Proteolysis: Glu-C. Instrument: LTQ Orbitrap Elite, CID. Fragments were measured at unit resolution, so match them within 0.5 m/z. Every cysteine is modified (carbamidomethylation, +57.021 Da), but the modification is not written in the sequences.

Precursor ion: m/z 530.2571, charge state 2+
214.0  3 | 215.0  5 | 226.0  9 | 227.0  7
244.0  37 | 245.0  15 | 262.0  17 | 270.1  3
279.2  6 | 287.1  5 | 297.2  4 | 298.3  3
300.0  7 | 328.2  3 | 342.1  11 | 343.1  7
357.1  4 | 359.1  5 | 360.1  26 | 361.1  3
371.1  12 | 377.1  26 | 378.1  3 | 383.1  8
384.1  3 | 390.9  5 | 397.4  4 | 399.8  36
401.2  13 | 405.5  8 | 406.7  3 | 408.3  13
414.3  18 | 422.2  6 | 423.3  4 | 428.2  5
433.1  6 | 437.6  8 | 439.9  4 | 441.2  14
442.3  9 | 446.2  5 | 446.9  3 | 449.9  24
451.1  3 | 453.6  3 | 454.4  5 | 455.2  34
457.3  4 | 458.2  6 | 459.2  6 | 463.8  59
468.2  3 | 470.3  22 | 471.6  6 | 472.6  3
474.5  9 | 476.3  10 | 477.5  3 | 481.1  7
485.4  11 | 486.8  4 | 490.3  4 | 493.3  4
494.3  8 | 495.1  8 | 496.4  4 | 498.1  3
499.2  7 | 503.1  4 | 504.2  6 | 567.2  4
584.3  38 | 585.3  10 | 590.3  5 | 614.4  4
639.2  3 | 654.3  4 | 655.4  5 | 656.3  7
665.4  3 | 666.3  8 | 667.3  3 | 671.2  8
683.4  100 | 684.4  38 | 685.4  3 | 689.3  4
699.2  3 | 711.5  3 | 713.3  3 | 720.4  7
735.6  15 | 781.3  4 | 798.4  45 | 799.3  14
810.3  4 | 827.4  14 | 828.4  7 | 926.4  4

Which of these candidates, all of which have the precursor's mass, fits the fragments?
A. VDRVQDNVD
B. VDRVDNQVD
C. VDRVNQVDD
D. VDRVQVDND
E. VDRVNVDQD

Candidate E. Matched fragment ions of the b and y series: 14 for A, 14 for B, 13 for C, 11 for D and 17 for E.

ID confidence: 99%
Fragment annotation:
m/z 262.0: y2
m/z 377.1: y3
m/z 689.3: y6
m/z 215.0: b2
m/z 371.1: b3
m/z 470.3: b4
m/z 584.3: b5
m/z 683.4: b6
m/z 342.1: b6^2+
m/z 798.4: b7
m/z 399.8: b7^2+
m/z 926.4: b8
m/z 463.8: b8^2+
m/z 244.0: y2-H2O
m/z 359.1: y3-H2O
m/z 360.1: y3-NH3
m/z 458.2: y4-H2O
m/z 827.4: y7-H2O
m/z 414.3: y7-H2O^2+
m/z 665.4: b6-H2O
m/z 666.3: b6-NH3
m/z 781.3: b7-NH3
m/z 361.1: y3-NH3 iso1
m/z 378.1: y3 iso1
m/z 585.3: b5 iso1
m/z 667.3: b6-NH3 iso1
m/z 684.4: b6 iso1
m/z 799.3: b7 iso1